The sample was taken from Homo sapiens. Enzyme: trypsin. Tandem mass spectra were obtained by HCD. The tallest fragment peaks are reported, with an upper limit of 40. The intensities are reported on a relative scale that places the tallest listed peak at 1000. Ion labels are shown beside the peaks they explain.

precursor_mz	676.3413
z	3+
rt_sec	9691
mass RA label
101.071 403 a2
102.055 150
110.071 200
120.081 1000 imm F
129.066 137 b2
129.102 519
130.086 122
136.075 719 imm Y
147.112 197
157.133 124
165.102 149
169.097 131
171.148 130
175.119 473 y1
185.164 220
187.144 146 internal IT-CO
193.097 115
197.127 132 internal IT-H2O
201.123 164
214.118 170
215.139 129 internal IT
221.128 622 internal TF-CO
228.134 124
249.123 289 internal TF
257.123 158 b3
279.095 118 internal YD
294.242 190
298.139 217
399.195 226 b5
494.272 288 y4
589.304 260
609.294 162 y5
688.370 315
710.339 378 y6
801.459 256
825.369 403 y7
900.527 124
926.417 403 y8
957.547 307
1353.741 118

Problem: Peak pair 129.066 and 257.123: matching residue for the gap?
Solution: Observed difference: 128.057. Matching residue: glutamine (Q). Residue mass: 128.059.

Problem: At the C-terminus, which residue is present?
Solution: R, arginine.

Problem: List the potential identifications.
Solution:
1) GAQAAIVVYDITN[Deamidated]TDTFAR	almost certain

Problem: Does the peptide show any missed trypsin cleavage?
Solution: None were missed.